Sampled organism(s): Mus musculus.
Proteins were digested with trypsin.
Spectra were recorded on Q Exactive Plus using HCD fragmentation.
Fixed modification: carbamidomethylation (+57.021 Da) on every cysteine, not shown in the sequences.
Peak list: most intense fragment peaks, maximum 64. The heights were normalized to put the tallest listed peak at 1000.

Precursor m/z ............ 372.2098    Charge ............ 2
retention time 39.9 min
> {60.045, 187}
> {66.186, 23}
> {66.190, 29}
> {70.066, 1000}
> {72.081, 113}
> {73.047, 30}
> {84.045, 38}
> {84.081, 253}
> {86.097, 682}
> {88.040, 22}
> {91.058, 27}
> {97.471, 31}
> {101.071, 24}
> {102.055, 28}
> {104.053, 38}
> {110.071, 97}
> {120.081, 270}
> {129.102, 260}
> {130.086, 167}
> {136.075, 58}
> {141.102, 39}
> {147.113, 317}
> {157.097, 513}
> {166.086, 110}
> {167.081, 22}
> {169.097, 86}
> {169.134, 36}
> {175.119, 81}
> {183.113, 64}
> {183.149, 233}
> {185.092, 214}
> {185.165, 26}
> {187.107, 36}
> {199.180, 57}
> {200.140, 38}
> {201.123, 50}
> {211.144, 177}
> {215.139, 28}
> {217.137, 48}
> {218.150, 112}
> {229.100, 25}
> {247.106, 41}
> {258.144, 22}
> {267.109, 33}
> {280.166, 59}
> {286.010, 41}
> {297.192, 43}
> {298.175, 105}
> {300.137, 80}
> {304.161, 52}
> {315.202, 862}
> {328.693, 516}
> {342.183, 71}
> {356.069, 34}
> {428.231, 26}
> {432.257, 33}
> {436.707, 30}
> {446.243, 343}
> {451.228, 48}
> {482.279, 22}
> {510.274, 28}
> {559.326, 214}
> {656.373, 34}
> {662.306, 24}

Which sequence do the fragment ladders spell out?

The precursor at m/z 372.2098, charge 2+, has a neutral mass of 742.405 Da.

y ladder, starting at 19.018 for water plus a proton, read from the C-terminus:
y1 147.113: +128.095 = K
y2 218.150: +71.037 = A
y3 315.202: +97.052 = P
y4 446.243: +131.041 = M
y5 559.326: +113.083 = L/I
y6 656.373: +97.047 = P
From the last y ion to the intact peptide (MH+): 87.04 = S

Reading from the N-terminal end, the b series starts at a proton (1.007):
b2 185.092: +184.085 = possibly P + S
b3 298.175: +113.083 = L/I

This spectrum was matched to SPLMPAK, which has a computed mass of 742.405 Da. The mass differences alone cannot distinguish L from I.

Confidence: 0.99
Ion assignments: 60.045: a1 | 70.066: imm(P) | 84.081: imm(K-NH3) | 86.097: imm(L/I) | 104.053: imm(M) | 129.102: y1-H2O | 130.086: y1-NH3 | 141.102: int PA-CO | 147.113: y1 | 157.097: a2 | 167.081: b2-H2O | 169.097: int PA | 183.149: int PL-CO | 185.092: b2 | 200.140: y2-H2O | 201.123: y2-NH3 | 211.144: int PL | 218.150: y2 | 229.100: int MP | 280.166: y5 2+ | 297.192: y3-H2O | 298.175: b3 | 300.137: int MPA | 315.202: y3 | 328.693: y6 2+ | 342.183: int PLM | 428.231: y4-H2O | 446.243: y4 | 510.274: int PLMPA | 559.326: y5 | 656.373: y6